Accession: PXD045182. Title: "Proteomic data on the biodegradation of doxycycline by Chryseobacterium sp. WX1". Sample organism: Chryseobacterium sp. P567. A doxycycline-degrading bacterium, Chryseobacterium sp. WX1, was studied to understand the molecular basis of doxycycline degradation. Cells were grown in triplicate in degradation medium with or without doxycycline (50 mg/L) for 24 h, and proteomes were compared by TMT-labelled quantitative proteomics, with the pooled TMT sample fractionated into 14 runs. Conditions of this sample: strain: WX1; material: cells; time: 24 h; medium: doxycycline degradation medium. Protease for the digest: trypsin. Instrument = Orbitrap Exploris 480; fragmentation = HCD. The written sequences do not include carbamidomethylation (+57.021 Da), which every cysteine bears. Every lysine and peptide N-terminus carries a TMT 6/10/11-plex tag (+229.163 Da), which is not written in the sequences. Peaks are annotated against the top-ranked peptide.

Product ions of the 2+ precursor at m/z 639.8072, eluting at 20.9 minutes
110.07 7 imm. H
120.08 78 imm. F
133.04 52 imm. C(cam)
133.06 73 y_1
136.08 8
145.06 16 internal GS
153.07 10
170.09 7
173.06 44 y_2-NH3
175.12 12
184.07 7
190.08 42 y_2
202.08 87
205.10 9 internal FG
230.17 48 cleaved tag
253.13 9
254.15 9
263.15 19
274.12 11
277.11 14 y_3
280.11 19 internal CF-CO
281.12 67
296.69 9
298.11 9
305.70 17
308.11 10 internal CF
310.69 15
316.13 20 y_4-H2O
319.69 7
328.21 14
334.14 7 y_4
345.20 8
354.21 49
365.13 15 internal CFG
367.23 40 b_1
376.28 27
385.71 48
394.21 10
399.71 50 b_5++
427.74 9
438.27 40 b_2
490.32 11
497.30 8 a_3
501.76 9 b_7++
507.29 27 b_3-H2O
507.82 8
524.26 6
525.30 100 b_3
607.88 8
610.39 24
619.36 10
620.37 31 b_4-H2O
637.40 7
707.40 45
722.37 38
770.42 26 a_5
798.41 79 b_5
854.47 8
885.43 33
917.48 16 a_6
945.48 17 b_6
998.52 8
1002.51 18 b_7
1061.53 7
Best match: HASICFGSGN
Match confidence: 99%
Other contenders: nothing close
Chemical formula: C51[13C]4H84N15[15N]O17S; Calculated monoisotopic mass: 1277.6026 Da; Precursor mass error: -2.1 ppm; Matched intensity: 57%; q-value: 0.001; Specificity: one end was not made by the enzyme; Order taken from the database: I4-C5